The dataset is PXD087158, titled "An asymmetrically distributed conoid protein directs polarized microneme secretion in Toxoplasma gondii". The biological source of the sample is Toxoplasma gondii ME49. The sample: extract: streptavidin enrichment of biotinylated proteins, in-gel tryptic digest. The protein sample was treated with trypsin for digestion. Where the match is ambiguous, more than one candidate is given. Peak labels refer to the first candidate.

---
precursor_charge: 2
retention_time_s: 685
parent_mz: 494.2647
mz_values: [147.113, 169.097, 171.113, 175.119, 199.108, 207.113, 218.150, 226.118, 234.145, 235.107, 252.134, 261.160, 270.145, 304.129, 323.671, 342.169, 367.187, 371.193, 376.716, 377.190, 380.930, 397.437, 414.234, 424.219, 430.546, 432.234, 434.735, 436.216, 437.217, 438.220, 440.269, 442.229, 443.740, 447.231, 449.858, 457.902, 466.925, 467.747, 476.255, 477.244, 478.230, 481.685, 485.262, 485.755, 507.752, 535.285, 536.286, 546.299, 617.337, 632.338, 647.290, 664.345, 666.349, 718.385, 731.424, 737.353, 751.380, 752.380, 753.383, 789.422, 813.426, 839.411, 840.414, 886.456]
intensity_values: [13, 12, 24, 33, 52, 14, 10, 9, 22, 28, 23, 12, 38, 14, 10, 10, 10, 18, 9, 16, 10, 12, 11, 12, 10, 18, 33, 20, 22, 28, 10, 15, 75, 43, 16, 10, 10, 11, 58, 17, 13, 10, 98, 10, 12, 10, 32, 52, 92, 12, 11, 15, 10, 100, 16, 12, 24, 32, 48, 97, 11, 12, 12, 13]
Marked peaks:
175.119,y1
447.231,y4
546.299,y5
617.337,y6
718.385,y7
789.422,y8
443.740,y9++
199.108,b2
270.145,b3
371.193,b4
442.229,b5
434.735,y9-H2O++
252.134,b3-H2O
424.219,b5-H2O
171.113,a2
414.234,a5
485.262,p-H2O++
485.755,p-NH3++
169.097,PA internal
What it could be:
1. TPATAVANSR - 99%
Mods: none; Precursor error: +0.3 ppm; Explained intensity: 53%; Bonds covered: 7 of 9; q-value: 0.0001; Source protein: Phosphoglycerate mutase family protein (TGME49_258540, S8F122); Protein positions: 168-177; Measured neutral mass: 986.515 Da; Residues the ladder does not order: A7-S9